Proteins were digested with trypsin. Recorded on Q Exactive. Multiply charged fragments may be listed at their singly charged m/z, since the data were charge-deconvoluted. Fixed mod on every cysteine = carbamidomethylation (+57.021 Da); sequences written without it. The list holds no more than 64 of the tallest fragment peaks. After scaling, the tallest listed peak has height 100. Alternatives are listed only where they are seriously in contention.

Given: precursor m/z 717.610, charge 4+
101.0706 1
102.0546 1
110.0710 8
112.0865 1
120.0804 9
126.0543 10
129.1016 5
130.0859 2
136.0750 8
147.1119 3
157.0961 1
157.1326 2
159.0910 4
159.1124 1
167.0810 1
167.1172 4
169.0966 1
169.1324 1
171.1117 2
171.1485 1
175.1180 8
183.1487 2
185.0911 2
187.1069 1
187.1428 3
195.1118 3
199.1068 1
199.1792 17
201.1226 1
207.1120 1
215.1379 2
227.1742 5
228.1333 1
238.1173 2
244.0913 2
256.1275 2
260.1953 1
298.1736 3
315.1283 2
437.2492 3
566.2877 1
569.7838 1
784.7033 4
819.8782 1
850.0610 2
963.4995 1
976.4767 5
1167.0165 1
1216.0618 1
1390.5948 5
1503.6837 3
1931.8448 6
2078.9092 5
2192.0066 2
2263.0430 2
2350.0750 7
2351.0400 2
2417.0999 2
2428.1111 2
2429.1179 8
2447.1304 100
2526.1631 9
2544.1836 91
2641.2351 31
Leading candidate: unidentified
Measured neutral mass: 2866.411 Da